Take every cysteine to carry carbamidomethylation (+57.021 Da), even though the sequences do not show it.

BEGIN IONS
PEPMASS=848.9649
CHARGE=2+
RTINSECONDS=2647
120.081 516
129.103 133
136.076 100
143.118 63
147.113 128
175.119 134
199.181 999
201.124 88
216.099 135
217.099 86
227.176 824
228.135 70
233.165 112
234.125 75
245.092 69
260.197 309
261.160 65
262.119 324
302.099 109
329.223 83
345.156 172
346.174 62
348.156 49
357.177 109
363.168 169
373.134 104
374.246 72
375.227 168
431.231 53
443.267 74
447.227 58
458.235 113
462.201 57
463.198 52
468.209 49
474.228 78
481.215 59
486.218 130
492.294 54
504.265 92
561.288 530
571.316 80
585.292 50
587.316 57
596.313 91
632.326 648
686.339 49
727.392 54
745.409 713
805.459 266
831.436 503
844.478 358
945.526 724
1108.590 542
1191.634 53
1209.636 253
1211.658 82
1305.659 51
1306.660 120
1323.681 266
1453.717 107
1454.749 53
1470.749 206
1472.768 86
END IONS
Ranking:
- LLFNTYTVLAGEDLK (99%)
Mods: none
Chemical formula: C79H125N17O24
Theoretical neutral mass: 1695.9083 Da
Matched intensity: 77%
Bond coverage: 13 of 14
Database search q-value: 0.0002
Precursor neutral mass: 1695.915 Da
Order not shown by the fragments: none
Interpreted peaks:
- y1, 147.113
- y2, 260.197
- y3, 375.227
- y4, 504.265
- y5, 561.288
- y6, 632.326
- y7, 745.409
- y8, 844.478
- y9, 945.526
- y10, 1108.590
- y11, 1209.636
- y12, 1323.681
- y13, 1470.749
- b2, 227.176
- b3, 374.246
- y1-H2O, 129.103
- y7-H2O, 727.392
- y11-H2O, 1191.634
- y11-H2O²⁺, 596.313
- y12-NH3, 1306.660
- y13-NH3, 1453.717
- a2, 199.181
- int TV, 201.124
- int NT, 216.099
- int LF-CO, 233.165
- int FN-CO, 234.125
- int LF, 261.160
- int FN, 262.119
- int GED, 302.099
- int FNT-H2O, 345.156
- int FNT, 363.168
- int AGED, 373.134
- imm(F), 120.081
- imm(Y), 136.076

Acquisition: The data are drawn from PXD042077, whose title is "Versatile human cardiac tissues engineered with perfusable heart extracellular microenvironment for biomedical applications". Sample from Sus scrofa domesticus. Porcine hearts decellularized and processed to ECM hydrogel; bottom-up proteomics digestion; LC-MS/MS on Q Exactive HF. The sample: material: decellularized heart extracellular matrix hydrogel. Digestion: trypsin. Measured on Q Exactive HF (HCD).